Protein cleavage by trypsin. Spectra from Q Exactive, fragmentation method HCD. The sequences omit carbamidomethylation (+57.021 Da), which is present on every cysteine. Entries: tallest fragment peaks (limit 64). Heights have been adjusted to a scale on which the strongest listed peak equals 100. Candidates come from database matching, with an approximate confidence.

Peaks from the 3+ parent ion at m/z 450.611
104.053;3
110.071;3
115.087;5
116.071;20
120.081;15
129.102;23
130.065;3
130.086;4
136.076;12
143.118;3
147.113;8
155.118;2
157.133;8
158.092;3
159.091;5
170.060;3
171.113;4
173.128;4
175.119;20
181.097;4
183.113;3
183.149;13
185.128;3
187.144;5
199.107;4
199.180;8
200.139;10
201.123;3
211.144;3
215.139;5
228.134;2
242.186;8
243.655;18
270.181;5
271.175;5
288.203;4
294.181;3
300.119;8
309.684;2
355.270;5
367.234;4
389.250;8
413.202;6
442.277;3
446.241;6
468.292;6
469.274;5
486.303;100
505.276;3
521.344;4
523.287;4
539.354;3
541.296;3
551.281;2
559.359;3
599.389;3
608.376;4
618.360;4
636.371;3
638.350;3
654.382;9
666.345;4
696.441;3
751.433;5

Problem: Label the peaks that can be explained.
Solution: 175.119 = y1; 288.203 = y2; 389.250 = y3; 486.303 = y4; 243.655 = y4++; 599.389 = y5; 696.441 = y6; 242.186 = b2; 355.270 = b3; 539.354 = b5; 270.181 = b5++; 654.382 = b6; 751.433 = b7; 158.092 = y1-NH3; 271.175 = y2-NH3; 468.292 = y4-H2O; 469.274 = y4-NH3; 521.344 = b5-H2O; 636.371 = b6-H2O; 171.113 = internal-PT-CO; 181.097 = internal-PT-H2O; 183.149 = internal-LP-CO; 187.144 = internal-TL-CO; 199.107 = internal-PT; 211.144 = internal-LP; 215.139 = internal-TL; 300.119 = internal-PSD; 413.202 = internal-LPSD

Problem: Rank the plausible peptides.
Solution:
1) IKLPSDPIPTLR | near certain, 99%

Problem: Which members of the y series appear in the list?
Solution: y1, y2, y3, y4, y5 and y6.